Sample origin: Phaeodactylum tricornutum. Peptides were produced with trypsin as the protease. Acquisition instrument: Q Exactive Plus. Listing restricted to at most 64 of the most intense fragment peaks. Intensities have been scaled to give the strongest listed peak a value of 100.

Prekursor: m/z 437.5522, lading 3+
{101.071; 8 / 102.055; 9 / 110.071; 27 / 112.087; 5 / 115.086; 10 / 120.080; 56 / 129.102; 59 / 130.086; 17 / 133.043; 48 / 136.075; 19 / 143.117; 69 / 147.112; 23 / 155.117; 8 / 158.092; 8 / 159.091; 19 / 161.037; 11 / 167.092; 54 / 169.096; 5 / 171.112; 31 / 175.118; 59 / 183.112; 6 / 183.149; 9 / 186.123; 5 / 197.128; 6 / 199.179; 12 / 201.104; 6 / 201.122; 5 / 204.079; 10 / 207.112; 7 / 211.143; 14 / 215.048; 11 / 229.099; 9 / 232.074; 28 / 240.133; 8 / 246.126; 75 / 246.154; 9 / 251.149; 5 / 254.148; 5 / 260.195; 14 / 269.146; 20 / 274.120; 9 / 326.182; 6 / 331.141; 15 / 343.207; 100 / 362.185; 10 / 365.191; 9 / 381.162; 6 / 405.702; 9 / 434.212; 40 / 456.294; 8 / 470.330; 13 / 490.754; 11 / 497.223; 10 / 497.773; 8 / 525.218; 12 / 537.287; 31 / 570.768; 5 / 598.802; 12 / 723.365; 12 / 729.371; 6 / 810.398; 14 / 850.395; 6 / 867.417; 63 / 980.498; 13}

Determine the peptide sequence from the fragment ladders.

The precursor ion (m/z 437.5522, charge 3+) has a neutral mass of 1309.635 Da.

y series | from C-terminus | start H2O + H+ (19.018):
y1 175.118: +156.100 = R
y2 246.154: +71.036 = A
y3 343.207: +97.053 = P
y4 537.287: +194.080 = H(+57.02)
y5 723.365: +186.078 = W
y6 810.398: +87.033 = S
y7 867.417: +57.019 = G
y8 980.498: +113.081 = L/I
The whole peptide (MH+) lies 330.14 above the last y ion, matching a gap, left open

The b ions, taken from the N-terminus, build up from a proton (1.007):
b2 171.112: +170.105 = possibly A + V, or G + L/I (order not shown)
b3 331.141: +160.029 = C(+57.02)

Reading, N- to C-terminus: {170.105}C(cam)LGSWH(cam)PAR (unresolved stretches are given as masses). Read L as L or I.

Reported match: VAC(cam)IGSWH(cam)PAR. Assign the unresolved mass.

Gap 170.105 -> VA (170.106)
Its calculated mass is 1309.635 Da, and the precursor gives 1309.635.

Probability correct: 90%
Ion assignments: {"imm(H)": 110.071, "imm(R-NH3)": 112.087, "imm(C(cam))": 133.043, "a2": 143.117, "y1-NH3": 158.092, "imm(W)": 159.091, "int. PA": 169.096, "b2": 171.112, "y1": 175.118, "int. AC(cam)-CO": 204.079, "int. AC(cam)": 232.074, "int. C(cam)I-CO": 246.126, "y2": 246.154, "y4 2+": 269.146, "int. C(cam)I": 274.120, "y3-NH3": 326.182, "b3": 331.141, "y3": 343.207, "y5 2+": 362.185, "int. WH(cam)": 381.162, "y6 2+": 405.702, "y7 2+": 434.212, "y8 2+": 490.754, "int. GSWH(cam)": 525.218, "y4": 537.287, "y9 2+": 570.768, "y5": 723.365, "y6": 810.398, "y7-NH3": 850.395, "y7": 867.417, "y8": 980.498}